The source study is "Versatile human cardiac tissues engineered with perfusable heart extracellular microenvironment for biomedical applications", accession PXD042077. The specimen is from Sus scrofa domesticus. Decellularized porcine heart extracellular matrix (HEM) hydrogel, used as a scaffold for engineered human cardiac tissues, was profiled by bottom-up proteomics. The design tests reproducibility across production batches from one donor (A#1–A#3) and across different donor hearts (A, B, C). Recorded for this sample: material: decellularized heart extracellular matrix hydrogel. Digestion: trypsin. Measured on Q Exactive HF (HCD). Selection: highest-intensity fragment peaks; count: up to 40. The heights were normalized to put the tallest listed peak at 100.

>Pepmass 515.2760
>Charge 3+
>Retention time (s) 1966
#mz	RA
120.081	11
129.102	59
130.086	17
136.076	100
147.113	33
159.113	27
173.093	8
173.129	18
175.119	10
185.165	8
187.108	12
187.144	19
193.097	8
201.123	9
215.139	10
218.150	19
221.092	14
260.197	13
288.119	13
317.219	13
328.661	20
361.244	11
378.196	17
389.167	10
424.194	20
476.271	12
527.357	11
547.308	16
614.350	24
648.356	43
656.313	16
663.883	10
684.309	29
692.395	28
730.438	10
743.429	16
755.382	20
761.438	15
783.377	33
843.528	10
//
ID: (+57.02)-TQHPYVLTADTLK (prob. 55%) / TQH(+57.02)PYVLTADTLK (prob. 15%) / anything else (prob. 30%)
Same sequence; the site is what is uncertain.
Observed mass: 1542.806 Da
Fragment assignments (first sequence): y1 = 147.113, y2 = 260.197, y3 = 361.244, y4 = 476.271, y5 = 547.308, y6 = 648.356, y7 = 761.438, b3 = 424.194, b5 = 684.309, b6 = 783.377, y1-H2O = 129.102, y1-NH3 = 130.086, y7-H2O = 743.429, a5 = 656.313, a6 = 755.382, int TA = 173.093, int LT-CO = 187.144, int LT = 215.139, int TAD = 288.119, int TADT = 389.167, imm Y = 136.076